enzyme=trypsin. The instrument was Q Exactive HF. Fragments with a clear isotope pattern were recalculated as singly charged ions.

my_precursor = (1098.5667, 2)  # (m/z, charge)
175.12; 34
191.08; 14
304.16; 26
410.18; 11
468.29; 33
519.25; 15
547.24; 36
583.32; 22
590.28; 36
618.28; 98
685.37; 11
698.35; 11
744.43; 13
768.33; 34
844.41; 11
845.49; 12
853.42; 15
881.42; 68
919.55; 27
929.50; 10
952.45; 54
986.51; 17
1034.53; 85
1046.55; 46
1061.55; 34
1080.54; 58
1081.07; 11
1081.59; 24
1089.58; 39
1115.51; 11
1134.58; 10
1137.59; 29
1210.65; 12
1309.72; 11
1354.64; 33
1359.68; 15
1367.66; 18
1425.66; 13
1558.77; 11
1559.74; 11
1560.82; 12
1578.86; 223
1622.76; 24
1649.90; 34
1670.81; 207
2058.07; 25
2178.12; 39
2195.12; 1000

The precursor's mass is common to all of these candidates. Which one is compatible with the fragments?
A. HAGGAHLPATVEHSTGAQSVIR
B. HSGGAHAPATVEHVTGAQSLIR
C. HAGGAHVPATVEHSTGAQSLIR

(B)

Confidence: secure
Matched peaks:
ion	m/z
y1	175.12
y7	744.43
y8	845.49
y10	1081.59
y11	1210.65
y12	1309.72
y15	1578.86
y16	1649.90
y18^2	929.50
y20^2	986.51
b5	410.18
b6	547.24
b7	618.28
b12	1115.51
y15-18	1560.82
a6	519.25
a7	590.28
parent-18^2	1089.58